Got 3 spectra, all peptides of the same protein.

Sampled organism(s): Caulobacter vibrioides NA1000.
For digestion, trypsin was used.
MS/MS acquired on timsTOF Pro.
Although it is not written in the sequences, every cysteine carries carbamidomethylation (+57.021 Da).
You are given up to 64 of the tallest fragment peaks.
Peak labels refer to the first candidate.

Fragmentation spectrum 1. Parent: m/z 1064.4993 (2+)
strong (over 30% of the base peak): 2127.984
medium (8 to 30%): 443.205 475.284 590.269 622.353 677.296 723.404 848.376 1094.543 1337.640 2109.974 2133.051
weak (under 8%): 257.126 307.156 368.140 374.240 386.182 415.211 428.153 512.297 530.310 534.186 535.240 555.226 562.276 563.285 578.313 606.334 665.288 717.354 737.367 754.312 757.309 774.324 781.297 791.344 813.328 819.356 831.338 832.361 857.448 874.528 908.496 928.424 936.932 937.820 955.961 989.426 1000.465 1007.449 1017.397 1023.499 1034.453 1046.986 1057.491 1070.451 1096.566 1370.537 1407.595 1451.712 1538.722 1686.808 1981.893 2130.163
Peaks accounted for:
y3	374.240
y4	475.284
y5	622.353
y6	723.404
y8	908.496
y9	1023.499
y10	1094.543
y12	1337.640
y13	1451.712
y14	1538.722
y17++	1000.465
b3	257.126
b4	443.205
b5	590.269
b6	677.296
b7	791.344
b8	848.376
b9	1034.453
b18	1981.893
y13-H2O++	717.354
b7-NH3	774.324
b8-NH3	831.338
a4	415.211
a5	562.276
precursor	2127.984
internal AQW	386.182
First choice: GAQWFSNGWADNATFTNIK
Assignment confidence: 99%

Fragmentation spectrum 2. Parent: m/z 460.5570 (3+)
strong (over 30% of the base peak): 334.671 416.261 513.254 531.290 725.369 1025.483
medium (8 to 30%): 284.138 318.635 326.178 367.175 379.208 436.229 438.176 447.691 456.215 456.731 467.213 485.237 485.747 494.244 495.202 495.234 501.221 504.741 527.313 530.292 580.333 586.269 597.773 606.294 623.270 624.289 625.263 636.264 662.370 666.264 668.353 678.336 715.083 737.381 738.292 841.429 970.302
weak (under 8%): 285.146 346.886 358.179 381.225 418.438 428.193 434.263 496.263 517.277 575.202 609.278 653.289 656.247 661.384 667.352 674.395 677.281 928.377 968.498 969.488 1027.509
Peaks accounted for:
y4	416.261
y5	531.290
y6	668.353
y6++	334.671
y7	725.369
y10	1025.483
y10++	513.254
y11++	606.294
y10-NH3++	504.741
y11-NH3++	597.773
internal PW	284.138
First choice: APWGGWGHDGAIR
Assignment confidence: 99%

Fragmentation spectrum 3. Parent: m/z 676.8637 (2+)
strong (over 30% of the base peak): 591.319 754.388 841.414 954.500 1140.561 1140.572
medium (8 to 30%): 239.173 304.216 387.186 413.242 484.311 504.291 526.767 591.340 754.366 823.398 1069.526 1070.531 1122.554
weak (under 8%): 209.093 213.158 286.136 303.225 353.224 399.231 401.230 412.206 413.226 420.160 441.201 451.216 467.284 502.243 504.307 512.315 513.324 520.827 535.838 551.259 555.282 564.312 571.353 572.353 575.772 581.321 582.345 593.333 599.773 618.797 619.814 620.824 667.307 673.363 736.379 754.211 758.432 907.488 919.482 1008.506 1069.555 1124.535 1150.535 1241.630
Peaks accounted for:
y4	504.291
y5	591.319
y6	754.388
y7	841.414
y8	954.500
y9	1069.526
y10	1140.561
b2	213.158
b4	399.231
b5	512.315
y6-H2O	736.379
y7-H2O	823.398
y7-H2O++	412.206
y10-H2O	1122.554
b6-H2O	581.321
a5	484.311
internal ADLS	387.186
internal LSYS	451.216
First choice: LVADLSYSSNKR
Assignment confidence: 99%

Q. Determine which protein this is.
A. TonB-dependent receptor (CCNA_01830, A0A0H3CAE7).

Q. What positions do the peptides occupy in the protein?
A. GAQWFSNGWADNATFTNIK (317-335), LVADLSYSSNKR (385-396), APWGGWGHDGAIR (458-470).

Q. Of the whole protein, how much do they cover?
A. Coverage = 44/953 residues = 5%.